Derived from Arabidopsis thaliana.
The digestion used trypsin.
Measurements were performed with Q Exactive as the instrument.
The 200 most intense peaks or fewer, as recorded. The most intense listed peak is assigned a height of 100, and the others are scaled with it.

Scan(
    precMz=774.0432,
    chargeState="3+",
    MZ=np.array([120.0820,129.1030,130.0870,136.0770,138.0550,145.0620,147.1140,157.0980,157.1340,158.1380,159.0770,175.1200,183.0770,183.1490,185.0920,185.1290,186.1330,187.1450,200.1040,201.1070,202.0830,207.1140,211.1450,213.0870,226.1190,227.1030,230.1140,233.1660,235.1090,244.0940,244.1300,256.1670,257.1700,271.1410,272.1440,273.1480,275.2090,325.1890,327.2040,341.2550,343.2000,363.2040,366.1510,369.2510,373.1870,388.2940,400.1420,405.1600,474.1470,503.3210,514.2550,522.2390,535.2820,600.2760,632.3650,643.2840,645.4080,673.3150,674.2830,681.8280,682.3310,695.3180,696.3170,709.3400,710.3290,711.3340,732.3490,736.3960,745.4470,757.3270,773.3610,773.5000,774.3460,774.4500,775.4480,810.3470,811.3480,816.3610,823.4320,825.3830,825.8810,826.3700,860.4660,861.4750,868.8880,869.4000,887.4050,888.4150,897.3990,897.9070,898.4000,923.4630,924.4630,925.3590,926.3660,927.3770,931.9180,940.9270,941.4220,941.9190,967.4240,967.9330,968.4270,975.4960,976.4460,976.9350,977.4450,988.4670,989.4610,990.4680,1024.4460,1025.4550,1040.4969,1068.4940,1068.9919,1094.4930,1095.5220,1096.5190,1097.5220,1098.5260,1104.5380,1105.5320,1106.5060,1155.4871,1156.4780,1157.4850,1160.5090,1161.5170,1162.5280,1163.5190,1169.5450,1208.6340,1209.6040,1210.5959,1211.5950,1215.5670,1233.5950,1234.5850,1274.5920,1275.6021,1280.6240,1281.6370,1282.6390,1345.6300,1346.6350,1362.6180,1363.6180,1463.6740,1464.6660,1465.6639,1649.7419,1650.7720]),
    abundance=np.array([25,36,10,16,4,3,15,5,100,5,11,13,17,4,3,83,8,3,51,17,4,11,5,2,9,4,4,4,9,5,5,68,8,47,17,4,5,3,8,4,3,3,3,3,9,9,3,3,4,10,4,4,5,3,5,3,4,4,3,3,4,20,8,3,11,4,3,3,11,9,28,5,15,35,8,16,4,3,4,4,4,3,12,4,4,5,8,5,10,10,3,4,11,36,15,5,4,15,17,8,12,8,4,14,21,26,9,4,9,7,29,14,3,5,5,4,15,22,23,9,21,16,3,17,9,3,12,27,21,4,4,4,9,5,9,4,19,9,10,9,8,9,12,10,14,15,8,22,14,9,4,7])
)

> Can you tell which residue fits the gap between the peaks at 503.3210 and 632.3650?
Subtraction gives 129.0440, which matches the residue mass of glutamate (E) (129.0426).

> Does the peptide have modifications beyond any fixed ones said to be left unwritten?
No modifications to list.

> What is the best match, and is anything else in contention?
AIAIASGSGETEEEDDLEDLKK
Estimated probability: 0.99

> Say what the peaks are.
157.1340 (a2+), 185.1290 (b2+), 256.1670 (b3+), 129.1030 (y1-H2O+), 1024.4460 (y19-NH3++), 1463.6740 (y12+), 1104.5380 (y9+), 976.4460 (y18++), 1233.5950 (y10+), 941.4220 (y17++ 13C), 1105.5320 (y9+ 13C), 1362.6180 (y11+), 940.9270 (y17++), 147.1140 (y1+), 975.4960 (y8+), 1346.6350 (b14+ 13C), 1464.6660 (y12+ 13C), 967.4240 (y18-H2O++), 860.4660 (y7+), 159.0770 (internal-AS), 745.4470 (y6+), 130.0870 (y1-NH3+), 1345.6300 (b14+), 897.3990 (y16++), 503.3210 (y4+), 897.9070 (y16++ 13C), 388.2940 (y3+), 1465.6639 (y12+ 13C2), 941.9190 (y17++ 13C2), 1363.6180 (y11+ 13C), 257.1700 (b3+ 13C), 967.9330 (y18-H2O++ 13C), 186.1330 (b2+ 13C), 275.2090 (y2+), 1068.9919 (y20++ 13C), 158.1380 (a2+ 13C), 632.3650 (y5+), 1068.4940 (y20++), 202.0830 (internal-GSG), 868.8880 (y15++), 341.2550 (a4+), 1215.5670 (y10-H2O+), 825.8810 (y14++ 13C), 861.4750 (y7+ 13C), 682.3310 (y11++ 13C), 1649.7419 (y14+), 825.3830 (y14++), 931.9180 (y17-H2O++), 673.3150 (y11-NH3++), 968.4270 (y18-H2O++ 13C2), 369.2510 (b4+), 732.3490 (y12++), 816.3610 (y14-H2O++), 343.2000 (internal-AIAS), 681.8280 (y11++), 145.0620 (internal-SG)

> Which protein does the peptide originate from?
Ubiquitin-like modifier-activating enzyme 5 (At1g05350, O23034), residues 402 to 423 (shared; other genes: 1).